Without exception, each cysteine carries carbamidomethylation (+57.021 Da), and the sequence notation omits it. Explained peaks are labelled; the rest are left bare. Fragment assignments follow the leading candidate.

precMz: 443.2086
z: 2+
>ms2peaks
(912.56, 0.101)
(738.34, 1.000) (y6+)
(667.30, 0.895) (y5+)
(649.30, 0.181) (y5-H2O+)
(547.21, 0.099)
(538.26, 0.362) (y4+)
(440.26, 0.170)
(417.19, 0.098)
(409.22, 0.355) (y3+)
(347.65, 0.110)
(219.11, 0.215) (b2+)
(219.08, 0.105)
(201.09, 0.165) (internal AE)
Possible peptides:
* FAEESFR, 98%
Mods: none | Explained intensity: 82% | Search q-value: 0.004 | Neutral mass: 884.403 Da | Residues the ladder does not order: S5-R7

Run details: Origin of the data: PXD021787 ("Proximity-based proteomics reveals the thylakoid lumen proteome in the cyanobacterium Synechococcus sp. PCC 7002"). Species listed for the study: Synechococcus sp. and Picosynechococcus sp. PCC 7002. Recorded for this sample: strain: PCC 7002; material: cells; medium: A+ medium, 37 °C, continuous light; treatment: biotin-phenol 2.5 mM 30 min then H2O2 10 mM 1 min (APEX2 labelling); extract: streptavidin enrichment of biotinylated proteins, on-bead trypsin digest. Enzyme used for proteolysis: trypsin. These spectra were measured on Q Exactive HF-X. Fragment m/z values are singly charged equivalents where a charge could be assigned, and as recorded otherwise.